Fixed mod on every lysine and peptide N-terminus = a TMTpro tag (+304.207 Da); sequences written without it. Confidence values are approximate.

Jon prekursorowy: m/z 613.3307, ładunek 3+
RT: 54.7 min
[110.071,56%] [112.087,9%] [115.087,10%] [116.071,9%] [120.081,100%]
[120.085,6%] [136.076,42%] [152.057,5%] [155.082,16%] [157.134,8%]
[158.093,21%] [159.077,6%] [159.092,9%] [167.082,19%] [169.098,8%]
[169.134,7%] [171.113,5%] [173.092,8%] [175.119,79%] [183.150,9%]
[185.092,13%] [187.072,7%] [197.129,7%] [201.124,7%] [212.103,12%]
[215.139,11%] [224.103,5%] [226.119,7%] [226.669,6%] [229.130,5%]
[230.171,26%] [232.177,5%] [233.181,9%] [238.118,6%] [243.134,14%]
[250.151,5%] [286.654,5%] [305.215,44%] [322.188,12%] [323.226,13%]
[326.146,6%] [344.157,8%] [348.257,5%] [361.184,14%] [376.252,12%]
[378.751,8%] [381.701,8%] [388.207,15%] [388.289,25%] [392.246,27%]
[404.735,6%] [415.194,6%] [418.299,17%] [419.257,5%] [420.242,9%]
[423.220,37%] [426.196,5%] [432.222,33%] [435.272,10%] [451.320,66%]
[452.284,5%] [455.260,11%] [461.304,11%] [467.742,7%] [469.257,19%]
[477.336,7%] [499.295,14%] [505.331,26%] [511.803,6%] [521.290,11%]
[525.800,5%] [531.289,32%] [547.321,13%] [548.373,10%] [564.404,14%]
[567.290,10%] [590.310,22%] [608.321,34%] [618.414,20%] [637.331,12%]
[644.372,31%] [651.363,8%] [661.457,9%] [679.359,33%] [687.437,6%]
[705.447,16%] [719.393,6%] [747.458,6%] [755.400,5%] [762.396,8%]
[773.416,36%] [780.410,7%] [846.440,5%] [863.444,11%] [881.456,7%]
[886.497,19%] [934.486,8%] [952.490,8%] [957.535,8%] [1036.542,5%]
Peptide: DTSATTALELVAGER, probability 0.99
Mods: only the fixed ones | Molecular formula: C71[13C]7H133N19[15N]2O29 | Precursor mass error: -2.8 ppm | Backbone bonds with an ion: 13 of 14 | Protein: Structural maintenance of chromosomes protein 2 (SMC2, O95347) | Taxon: Homo sapiens | Residues whose order the peaks leave open: G13-E14
Labelled peaks: imm R-17 = 112.087 | y1-17 = 158.093 | y1 = 175.119 | tag ion = 305.215 | y3-17 = 344.157 | y3 = 361.184 | a1 = 392.246 | y4-17 = 415.194 | b1 = 420.242 | y4 = 432.222 | b2 = 521.290 | y5 = 531.289 | b3-18 = 590.310 | b3 = 608.321 | y6 = 644.372 | a4 = 651.363 | b4 = 679.359 | y7-18 = 755.400 | b5-18 = 762.396 | y7 = 773.416 | b5 = 780.410 | b6-18 = 863.444 | b6 = 881.456 | y8 = 886.497 | b7-18 = 934.486 | b7 = 952.490 | y9 = 957.535

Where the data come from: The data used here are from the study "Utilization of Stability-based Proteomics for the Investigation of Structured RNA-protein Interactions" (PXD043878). Derived from Homo sapiens. Sample details: strain: LNCaP; material: nuclear lysate. Digestion enzyme: trypsin. The measurements used Orbitrap Exploris 480 as the mass spectrometer and HCD for fragmentation.